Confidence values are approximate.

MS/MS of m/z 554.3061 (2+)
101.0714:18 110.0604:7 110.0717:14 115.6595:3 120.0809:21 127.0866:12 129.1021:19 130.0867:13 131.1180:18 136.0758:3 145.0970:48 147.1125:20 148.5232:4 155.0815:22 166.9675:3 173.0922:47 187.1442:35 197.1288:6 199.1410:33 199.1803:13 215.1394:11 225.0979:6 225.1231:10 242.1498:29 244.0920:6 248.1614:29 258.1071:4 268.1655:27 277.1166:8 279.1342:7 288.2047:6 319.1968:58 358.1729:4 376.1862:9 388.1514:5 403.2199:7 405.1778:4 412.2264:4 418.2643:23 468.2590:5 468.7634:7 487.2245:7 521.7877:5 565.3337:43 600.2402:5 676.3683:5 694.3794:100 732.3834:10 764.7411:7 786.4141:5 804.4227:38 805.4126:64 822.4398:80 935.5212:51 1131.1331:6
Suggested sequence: ATLQEFVATK - 0.99
Mods: none; Formula: C50H82N12O16; Precursor mass error: +0.4 ppm; Intensity explained: 80%; Bonds covered: 8 of 9; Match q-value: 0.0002; Protein: Dynein-1, subspecies f (Dhc98D, Q9VAV5); Residues: 859-868; Species: Drosophila melanogaster
Fragment matches:
101.0714 18 imm Q
110.0604 7 unknown
110.0717 14 unknown
115.6595 3 unknown
120.0809 21 imm F
127.0866 12 unknown
129.1021 19 y1-H2O+
130.0867 13 y1-NH3+
131.1180 18 unknown
136.0758 3 unknown
145.0970 48 a2+
147.1125 20 y1+
148.5232 4 unknown
155.0815 22 b2-H2O+
166.9675 3 unknown
173.0922 47 b2+
187.1442 35 internal-TL-CO
197.1288 6 internal-TL-H2O
199.1410 33 unknown
199.1803 13 unknown
215.1394 11 internal-TL
225.0979 6 unknown
225.1231 10 unknown
242.1498 29 internal-LQ
244.0920 6 unknown
248.1614 29 y2+
258.1071 4 internal-QE
268.1655 27 b3-H2O+
277.1166 8 internal-EF
279.1342 7 unknown
288.2047 6 unknown
319.1968 58 y3+
358.1729 4 internal-EFV-H2O
376.1862 9 internal-EFV
388.1514 5 unknown
403.2199 7 unknown
405.1778 4 internal-QEF
412.2264 4 unknown
418.2643 23 y4+
468.2590 5 y8++
468.7634 7 unknown
487.2245 7 unknown
521.7877 5 unknown
565.3337 43 y5+
600.2402 5 unknown
676.3683 5 y6-H2O+
694.3794 100 y6+
732.3834 10 unknown
764.7411 7 unknown
786.4141 5 unknown
804.4227 38 y7-H2O+
805.4126 64 y7-NH3+
822.4398 80 y7+
935.5212 51 y8+
1131.1331 6 unknown

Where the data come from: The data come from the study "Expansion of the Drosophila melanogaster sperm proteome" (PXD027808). Sample organism: Drosophila melanogaster. Sample details: strain: w1118; material: sperm from seminal vesicles; time: 7 days old; medium: cornmeal medium. The proteins underwent trypsin digestion. Mass spectrometer used: Q Exactive.